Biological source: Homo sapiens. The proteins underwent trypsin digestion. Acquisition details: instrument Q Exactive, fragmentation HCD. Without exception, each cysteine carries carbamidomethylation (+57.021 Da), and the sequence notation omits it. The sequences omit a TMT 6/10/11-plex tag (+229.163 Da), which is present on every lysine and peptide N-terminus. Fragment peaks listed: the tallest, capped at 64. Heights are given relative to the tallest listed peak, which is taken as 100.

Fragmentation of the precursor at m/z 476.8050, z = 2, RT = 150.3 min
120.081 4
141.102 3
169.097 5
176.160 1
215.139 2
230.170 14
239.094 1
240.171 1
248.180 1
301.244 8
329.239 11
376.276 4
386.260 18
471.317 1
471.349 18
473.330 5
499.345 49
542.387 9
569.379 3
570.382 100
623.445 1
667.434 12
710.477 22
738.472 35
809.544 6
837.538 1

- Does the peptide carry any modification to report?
  The answer is no.

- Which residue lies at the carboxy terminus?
  P (proline).

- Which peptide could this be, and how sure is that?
  VGLAPAVP (high)

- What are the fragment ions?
    141.102 AP-CO internal
  169.097 AP internal
  215.139 y2+
  230.170 whole tag
  301.244 a1+
  329.239 b1+
  386.260 b2+
  471.349 a3+
  499.345 b3+
  542.387 a4+
  570.382 b4+
  667.434 b5+
  710.477 a6+
  738.472 b6+
  809.544 a7+
  837.538 b7+

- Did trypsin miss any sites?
  Zero missed sites.

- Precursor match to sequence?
  Since the calculated m/z is 476.8051, the error works out to -0.2 ppm.

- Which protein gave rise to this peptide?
  Cathepsin E (CTSE, P14091), residues 389 to 396.

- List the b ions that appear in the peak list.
  b1, b2, b3, b4, b5, b6 and b7.